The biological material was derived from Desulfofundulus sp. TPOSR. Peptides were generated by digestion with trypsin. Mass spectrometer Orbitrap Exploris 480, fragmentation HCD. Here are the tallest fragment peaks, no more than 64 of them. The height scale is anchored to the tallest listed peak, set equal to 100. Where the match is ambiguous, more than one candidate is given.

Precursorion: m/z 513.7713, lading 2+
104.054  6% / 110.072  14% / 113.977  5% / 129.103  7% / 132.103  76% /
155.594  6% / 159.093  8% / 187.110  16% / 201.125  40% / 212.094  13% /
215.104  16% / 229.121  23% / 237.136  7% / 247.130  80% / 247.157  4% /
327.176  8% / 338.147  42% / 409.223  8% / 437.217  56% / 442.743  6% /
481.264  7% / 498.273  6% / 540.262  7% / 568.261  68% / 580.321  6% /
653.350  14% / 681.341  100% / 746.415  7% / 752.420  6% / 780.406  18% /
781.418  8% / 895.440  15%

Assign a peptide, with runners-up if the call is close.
{"AEHVMLVDL": 0.99}

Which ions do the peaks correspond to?
M immonium (104.05), H immonium (110.07), y1 (132.10), VD-CO internal (187.11), VD internal (215.10), y2-H2O (229.12), HV internal (237.14), y2 (247.13), b3 (338.15), a4 (409.22), b4 (437.22), HVML internal (481.26), a5 (540.26), b5 (568.26), a6 (653.35), b6 (681.34), a7 (752.42), b7 (780.41), b8 (895.44)